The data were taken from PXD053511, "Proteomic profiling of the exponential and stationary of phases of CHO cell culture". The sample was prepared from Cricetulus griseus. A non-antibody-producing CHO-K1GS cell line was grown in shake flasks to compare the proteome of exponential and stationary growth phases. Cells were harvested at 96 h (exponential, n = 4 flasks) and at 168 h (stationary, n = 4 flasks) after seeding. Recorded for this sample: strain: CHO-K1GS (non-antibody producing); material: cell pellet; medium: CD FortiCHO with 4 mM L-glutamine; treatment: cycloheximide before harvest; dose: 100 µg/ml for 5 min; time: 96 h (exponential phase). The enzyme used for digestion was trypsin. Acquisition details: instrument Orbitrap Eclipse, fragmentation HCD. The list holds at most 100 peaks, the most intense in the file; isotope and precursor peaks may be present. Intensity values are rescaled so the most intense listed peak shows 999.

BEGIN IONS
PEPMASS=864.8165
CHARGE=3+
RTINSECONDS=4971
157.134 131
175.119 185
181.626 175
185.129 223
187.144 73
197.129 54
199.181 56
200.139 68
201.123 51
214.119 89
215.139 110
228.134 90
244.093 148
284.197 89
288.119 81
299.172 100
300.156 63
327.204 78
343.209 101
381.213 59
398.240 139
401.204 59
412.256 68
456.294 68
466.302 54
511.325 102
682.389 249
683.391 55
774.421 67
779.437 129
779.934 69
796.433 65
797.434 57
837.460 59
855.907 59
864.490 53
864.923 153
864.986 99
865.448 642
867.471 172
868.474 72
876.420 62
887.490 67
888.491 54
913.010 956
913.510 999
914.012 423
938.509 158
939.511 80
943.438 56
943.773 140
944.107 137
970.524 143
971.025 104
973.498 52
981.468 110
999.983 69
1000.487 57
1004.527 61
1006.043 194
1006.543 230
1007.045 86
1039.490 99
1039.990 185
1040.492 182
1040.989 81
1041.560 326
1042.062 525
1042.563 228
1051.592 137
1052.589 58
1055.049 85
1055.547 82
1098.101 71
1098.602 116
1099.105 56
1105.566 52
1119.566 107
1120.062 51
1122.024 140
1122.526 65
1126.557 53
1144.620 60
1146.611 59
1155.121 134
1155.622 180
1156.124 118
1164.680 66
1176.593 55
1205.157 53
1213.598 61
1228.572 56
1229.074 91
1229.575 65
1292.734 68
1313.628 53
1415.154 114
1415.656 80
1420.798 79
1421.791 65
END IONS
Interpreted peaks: 157.134 (a2) | 175.119 (y1) | 185.129 (b2) | 200.139 (internal-NL-CO) | 214.119 (internal-VN) | 228.134 (internal-NL) | 284.197 (b3) | 299.172 (internal-NLA) | 327.204 (internal-LVN) | 343.209 (y3) | 381.213 (b4-NH3) | 398.240 (b4) | 456.294 (y4) | 511.325 (b5) | 682.389 (y6) | 683.391 (y6 13C) | 779.437 (y14++) | 779.934 (y14++ 13C) | 796.433 (y7) | 797.434 (y7 13C) | 867.471 (y8) | 868.474 (y8 13C) | 913.010 (y17++) | 913.510 (y17++ 13C) | 914.012 (y17++ 13C2) | 938.509 (y9) | 939.511 (y9 13C) | 970.524 (y18++) | 971.025 (y18++ 13C) | 1006.043 (y19++) | 1006.543 (y19++ 13C) | 1007.045 (y19++ 13C2) | 1041.560 (y20++) | 1042.062 (y20++ 13C) | 1042.563 (y20++ 13C2) | 1051.592 (y10) | 1052.589 (y10 13C) | 1098.101 (y21++) | 1098.602 (y21++ 13C) | 1099.105 (y21++ 13C2) | 1146.611 (y22-NH3++) | 1155.121 (y22++) | 1155.622 (y22++ 13C) | 1156.124 (y22++ 13C2) | 1164.680 (y11) | 1292.734 (y12) | 1420.798 (y13) | 1421.791 (y13 13C)
First choice: ALVNLAADPGLHQQLLAANPELPAR
Match probability: 99%
Lower-ranked matches: n/a
Modifications: none
Precursor error: +3.6 ppm
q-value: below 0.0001
Observed mass: 2591.428 Da